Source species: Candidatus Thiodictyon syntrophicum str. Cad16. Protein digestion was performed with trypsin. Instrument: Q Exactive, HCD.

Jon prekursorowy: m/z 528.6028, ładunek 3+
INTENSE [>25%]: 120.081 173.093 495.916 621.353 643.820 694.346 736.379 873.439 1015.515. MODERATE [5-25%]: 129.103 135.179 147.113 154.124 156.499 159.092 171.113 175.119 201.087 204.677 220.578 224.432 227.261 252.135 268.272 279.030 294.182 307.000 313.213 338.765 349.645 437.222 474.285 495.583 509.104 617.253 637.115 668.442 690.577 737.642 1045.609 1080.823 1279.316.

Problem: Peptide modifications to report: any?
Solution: No modifications to list.

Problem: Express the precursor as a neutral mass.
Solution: The m/z less the proton mass (1.00728), all multiplied by 3, is 1582.787 Da.

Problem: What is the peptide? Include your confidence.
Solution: VPTAAEAAHDFLWR
Confidence in the match: 0.99

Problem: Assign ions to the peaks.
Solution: {"120.081": "Imm-F", "159.092": "Imm-W", "173.093": "internal TA", "175.119": "y1", "201.087": "internal AE", "437.222": "y6^2+", "474.285": "y3", "495.583": "y13^3+", "495.916": "y13^3+ isotope", "621.353": "y4", "643.820": "y11^2+", "694.346": "y12^2+", "736.379": "y5", "873.439": "y6", "1015.515": "y8"}